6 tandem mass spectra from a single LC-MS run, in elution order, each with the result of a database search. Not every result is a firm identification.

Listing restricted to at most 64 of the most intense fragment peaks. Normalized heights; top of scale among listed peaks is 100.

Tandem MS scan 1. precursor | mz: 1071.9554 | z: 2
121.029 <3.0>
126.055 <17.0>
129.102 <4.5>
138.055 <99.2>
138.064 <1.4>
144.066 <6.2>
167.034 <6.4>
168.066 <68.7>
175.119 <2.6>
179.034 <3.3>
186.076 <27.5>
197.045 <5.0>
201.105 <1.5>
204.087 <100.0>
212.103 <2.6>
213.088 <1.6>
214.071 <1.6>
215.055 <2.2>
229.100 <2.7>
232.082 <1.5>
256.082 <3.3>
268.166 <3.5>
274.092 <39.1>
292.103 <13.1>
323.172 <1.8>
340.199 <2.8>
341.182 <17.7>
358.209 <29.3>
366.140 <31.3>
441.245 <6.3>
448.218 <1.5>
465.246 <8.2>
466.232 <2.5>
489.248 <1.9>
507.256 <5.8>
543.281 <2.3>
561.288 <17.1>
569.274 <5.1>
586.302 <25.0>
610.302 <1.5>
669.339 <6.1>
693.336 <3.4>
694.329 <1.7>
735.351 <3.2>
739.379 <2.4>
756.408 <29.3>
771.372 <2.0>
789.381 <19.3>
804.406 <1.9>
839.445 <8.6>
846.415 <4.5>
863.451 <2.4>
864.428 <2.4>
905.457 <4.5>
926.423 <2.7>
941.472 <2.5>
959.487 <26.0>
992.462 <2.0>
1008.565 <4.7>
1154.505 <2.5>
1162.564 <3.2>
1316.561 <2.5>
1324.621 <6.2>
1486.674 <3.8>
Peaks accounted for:
358.209	y3
489.248	y4
586.302	y5
268.166	b3
610.302	b6
129.102	y1-H2O
340.199	y3-H2O
341.182	y3-NH3
569.274	y5-NH3
138.055	HexNAc fragment
144.066	HexNAc fragment
168.066	HexNAc-2H2O
186.076	HexNAc-H2O
204.087	HexNAc
274.092	NeuAc-H2O
292.103	NeuAc
366.140	HexHexNAc
756.408	Y0
959.487	Y1
1162.564	Y2
1324.621	Y3
1486.674	Y4
201.105	int(PM-CO)
212.103	int(PN)
229.100	int(PM)
Matches:
* GIPMPN(+1386.49)K: good

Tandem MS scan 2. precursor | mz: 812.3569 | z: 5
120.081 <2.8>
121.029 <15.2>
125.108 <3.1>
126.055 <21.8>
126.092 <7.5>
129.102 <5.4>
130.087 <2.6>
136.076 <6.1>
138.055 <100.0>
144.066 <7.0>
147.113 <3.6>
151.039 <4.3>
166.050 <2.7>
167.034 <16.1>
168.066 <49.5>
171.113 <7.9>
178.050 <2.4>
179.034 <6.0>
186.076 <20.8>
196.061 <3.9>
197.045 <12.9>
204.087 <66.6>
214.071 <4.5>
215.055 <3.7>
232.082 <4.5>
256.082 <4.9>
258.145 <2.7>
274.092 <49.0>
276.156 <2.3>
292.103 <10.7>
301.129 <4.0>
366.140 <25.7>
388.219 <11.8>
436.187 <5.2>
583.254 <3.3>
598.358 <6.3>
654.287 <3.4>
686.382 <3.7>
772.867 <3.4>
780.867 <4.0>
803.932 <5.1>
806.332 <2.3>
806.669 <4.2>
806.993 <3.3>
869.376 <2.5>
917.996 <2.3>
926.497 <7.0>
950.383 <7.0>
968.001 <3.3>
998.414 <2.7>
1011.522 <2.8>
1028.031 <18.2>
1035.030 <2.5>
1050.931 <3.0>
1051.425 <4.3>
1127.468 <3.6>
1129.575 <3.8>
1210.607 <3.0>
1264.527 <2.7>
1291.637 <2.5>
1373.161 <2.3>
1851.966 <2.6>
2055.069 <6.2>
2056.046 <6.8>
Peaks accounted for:
147.113	y1
686.382	y6
1011.522	y9
301.129	b2
129.102	y1-H2O
130.087	y1-NH3
780.867	b14-NH3^2
138.055	HexNAc fragment
144.066	HexNAc fragment
168.066	HexNAc-2H2O
186.076	HexNAc-H2O
204.087	HexNAc
274.092	NeuAc-H2O
292.103	NeuAc
366.140	HexHexNAc
926.497	Y0^2
1028.031	Y1^2
1129.575	Y2^2
1210.607	Y3^2
1291.637	Y4^2
1851.966	Y0
2055.069	Y1
136.076	Y immonium
Matches:
* YHLN(+2204.77)VTLHSTPEANKK at M+1: good

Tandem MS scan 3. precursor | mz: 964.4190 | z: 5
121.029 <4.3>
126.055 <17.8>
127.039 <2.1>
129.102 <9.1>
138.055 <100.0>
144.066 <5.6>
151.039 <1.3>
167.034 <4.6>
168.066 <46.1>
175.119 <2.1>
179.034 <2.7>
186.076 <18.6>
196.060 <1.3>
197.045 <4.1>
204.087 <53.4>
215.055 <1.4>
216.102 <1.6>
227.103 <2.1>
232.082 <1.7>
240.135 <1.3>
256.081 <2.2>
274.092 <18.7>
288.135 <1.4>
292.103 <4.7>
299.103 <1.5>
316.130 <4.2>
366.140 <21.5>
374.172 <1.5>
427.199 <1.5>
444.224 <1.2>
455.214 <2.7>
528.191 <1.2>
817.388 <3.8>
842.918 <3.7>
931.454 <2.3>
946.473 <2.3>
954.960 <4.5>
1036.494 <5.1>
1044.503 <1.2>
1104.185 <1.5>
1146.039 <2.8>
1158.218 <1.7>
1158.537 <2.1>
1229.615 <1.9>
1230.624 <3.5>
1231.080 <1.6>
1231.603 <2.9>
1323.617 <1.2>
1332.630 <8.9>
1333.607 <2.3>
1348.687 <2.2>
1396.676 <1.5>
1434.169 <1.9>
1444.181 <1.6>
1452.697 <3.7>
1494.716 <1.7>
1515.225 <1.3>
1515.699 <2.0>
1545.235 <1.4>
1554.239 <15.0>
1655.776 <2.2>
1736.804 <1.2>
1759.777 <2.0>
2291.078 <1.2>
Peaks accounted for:
175.119	y1
931.454	y16^2
1044.503	y18^2
1231.080	y21^2
316.130	b2
444.224	b3
817.388	b6
1515.699	b12
1759.777	b14
427.199	b3-NH3
288.135	a2
138.055	HexNAc fragment
144.066	HexNAc fragment
168.066	HexNAc-2H2O
186.076	HexNAc-H2O
204.087	HexNAc
274.092	NeuAc-H2O
292.103	NeuAc
366.140	HexHexNAc
528.191	Hex2HexNAc
1036.494	Y1^3
1104.185	Y2^3
1452.697	Y0^2
1554.239	Y1^2
1655.776	Y2^2
1736.804	Y3^2
227.103	int(EP)
374.172	int(PFE)
Matches:
* WEKPFEPENTKEEDFHVN(+1913.68)ATTTVR: good

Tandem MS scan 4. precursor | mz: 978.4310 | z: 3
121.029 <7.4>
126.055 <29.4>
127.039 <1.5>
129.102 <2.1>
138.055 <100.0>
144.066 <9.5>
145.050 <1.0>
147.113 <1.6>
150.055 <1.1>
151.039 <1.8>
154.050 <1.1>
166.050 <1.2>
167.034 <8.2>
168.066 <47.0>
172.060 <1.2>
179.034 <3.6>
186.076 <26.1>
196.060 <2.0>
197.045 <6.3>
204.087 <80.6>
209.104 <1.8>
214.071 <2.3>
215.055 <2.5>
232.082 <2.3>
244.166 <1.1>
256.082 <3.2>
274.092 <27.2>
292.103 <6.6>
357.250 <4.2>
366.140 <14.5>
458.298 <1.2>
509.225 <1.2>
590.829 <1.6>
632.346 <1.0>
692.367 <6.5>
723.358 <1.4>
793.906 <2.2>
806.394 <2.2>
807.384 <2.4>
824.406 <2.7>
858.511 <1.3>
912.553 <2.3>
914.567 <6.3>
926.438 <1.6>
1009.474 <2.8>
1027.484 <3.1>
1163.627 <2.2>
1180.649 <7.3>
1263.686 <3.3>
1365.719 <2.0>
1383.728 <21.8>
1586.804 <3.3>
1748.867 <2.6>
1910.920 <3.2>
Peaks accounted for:
147.113	y1
357.250	y3
458.298	y4
858.511	y7
209.104	b2
509.225	b4
723.358	b6
824.406	b7
129.102	y1-H2O
806.394	b7-H2O
807.384	b7-NH3
138.055	HexNAc fragment
144.066	HexNAc fragment
168.066	HexNAc-2H2O
186.076	HexNAc-H2O
204.087	HexNAc
274.092	NeuAc-H2O
292.103	NeuAc
366.140	HexHexNAc
590.829	Y0^2
692.367	Y1^2
793.906	Y2^2
1180.649	Y0
1383.728	Y1
1586.804	Y2
1748.867	Y3
1910.920	Y4
Matches:
* HAN(+1751.62)WTLTPLK at M+1: good

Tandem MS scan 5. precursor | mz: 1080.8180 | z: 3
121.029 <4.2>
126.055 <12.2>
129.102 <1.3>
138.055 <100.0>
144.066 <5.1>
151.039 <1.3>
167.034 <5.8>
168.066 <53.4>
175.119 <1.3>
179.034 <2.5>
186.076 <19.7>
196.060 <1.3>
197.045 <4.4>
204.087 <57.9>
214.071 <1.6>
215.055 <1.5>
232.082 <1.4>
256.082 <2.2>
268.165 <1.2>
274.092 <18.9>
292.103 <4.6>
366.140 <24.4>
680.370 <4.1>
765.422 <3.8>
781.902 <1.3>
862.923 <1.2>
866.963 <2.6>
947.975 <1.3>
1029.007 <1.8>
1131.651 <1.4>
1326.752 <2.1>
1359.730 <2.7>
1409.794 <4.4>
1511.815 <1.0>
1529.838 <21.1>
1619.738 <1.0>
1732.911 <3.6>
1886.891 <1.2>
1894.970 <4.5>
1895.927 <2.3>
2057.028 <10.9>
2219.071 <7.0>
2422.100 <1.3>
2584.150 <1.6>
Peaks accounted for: nothing assigned
Matches: unidentified

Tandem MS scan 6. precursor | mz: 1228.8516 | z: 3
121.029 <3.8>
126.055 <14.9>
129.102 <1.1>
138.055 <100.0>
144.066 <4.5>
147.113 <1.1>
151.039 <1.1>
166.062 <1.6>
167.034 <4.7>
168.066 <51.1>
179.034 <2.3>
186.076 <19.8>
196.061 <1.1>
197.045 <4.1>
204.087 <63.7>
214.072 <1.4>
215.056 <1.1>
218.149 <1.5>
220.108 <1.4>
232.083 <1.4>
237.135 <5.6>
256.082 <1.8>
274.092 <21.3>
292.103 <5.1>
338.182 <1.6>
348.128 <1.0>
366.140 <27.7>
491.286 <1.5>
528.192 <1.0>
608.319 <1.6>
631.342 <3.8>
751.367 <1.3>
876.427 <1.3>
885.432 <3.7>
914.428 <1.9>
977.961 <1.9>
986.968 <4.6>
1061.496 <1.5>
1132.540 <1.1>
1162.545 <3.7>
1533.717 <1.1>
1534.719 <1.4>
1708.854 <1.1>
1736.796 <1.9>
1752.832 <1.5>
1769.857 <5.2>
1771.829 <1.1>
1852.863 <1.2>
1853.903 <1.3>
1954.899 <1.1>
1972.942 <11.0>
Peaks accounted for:
147.113	y1
218.149	y2
491.286	y5
751.367	y7
914.428	y8
1061.496	y9
1162.545	y10
1533.717	y14
237.135	b2
338.182	b3
608.319	b6
129.102	y1-H2O
138.055	HexNAc fragment
144.066	HexNAc fragment
168.066	HexNAc-2H2O
186.076	HexNAc-H2O
204.087	HexNAc
274.092	NeuAc-H2O
292.103	NeuAc
366.140	HexHexNAc
528.192	Hex2HexNAc
885.432	Y0^2
986.968	Y1^2
1769.857	Y0
1972.942	Y1
1534.719	y14 isotope
Matches:
* VHTGN(+1913.68)VTFYMESSVAK at M+1: good

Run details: The peptides result from digestion with trypsin. Setup: Q Exactive, HCD.